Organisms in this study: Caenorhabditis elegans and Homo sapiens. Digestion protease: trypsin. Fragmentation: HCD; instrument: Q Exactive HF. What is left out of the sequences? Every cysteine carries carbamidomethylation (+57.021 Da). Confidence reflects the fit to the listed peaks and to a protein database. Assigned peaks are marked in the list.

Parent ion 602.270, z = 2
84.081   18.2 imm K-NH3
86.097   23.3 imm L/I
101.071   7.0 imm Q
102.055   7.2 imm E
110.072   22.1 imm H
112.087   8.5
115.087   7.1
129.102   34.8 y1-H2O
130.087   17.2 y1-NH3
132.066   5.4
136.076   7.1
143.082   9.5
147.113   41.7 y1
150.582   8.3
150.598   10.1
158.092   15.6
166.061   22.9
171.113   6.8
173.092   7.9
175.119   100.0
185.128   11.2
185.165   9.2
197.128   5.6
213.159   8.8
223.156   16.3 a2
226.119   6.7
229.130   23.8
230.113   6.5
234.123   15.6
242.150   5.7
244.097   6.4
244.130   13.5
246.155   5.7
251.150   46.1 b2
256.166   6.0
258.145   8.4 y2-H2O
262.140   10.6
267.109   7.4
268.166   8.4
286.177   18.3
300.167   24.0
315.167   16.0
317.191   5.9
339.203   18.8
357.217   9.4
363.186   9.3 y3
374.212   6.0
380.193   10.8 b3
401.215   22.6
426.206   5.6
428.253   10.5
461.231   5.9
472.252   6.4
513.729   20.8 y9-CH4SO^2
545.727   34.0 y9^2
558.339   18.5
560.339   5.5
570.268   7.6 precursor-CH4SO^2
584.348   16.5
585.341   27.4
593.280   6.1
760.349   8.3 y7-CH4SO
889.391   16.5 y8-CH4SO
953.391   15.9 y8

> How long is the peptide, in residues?
It has 10 residues.

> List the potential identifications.
LHEM[+15.9949]AQDSEK 99%

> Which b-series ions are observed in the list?
b2 and b3.

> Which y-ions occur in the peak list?
y1, y3, y8 and y9.